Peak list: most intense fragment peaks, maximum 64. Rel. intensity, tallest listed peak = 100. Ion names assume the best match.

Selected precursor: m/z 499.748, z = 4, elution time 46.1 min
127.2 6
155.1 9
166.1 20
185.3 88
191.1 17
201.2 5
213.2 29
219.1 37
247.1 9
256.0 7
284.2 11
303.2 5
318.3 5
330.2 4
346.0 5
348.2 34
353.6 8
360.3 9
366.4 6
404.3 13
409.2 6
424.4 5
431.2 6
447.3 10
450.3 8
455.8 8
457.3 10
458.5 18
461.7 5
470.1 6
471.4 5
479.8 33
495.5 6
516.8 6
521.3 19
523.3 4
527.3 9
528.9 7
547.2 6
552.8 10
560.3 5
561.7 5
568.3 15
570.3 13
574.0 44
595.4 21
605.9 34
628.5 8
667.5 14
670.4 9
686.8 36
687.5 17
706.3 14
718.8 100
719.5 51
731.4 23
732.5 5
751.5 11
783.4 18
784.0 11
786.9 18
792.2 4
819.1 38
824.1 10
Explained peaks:
* 303.2 = y2 +QR
* 450.3 = y3 +M[Oxidation]
* 521.3 = y4 +A
* 731.4 = y6 +PL
* 366.4 = y6++
* 570.3 = y9++ +HRD
* 605.9 = y10++ +A
* 670.4 = y11++ +E
* 718.8 = y12++ +P
* 479.8 = y12+++
* 783.4 = y13++ +E
* 819.1 = y14++ +A
* 595.4 = y15+++ +M[Oxidation]
* 213.2 = b2 +LV
* 360.3 = b3 +M[Oxidation]
* 431.2 = b4 +A
* 560.3 = b5 +E
* 185.3 = a2
* 495.5 = p-H2O++++
* 732.5 = y6 isotope
Peptide: LVM[Oxidation]AEPEAHRDPLAM[Oxidation]QR (99%)
Modified residues: oxidation on M3 and oxidation on M15 | Chemical formula: C83H138N26O27S2 | Backbone bonds with an ion: 11 of 16 | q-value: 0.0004 | Precursor neutral mass: 1994.963 Da | Residues whose order the peaks leave open: L1-V2, H9-D11, P12-L13, Q16-R17

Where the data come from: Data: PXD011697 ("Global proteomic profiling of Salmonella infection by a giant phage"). Cells pelleted, boiled in SDS buffer, separated on 12% SDS-PAGE, each lane cut into six slices, reduced (TCEP), alkylated (iodoacetamide), trypsin digested in gel; HPLC-ESI-MS/MS on Orbitrap Fusion Lumos. Experimental condition: organism: Salmonella enterica serovar Typhimurium; material: cells; medium: M9CA medium with glucose. The protease here was trypsin. Note that the instrument was Orbitrap Fusion Lumos. Fragments were measured at unit resolution, so match them within 0.5 m/z.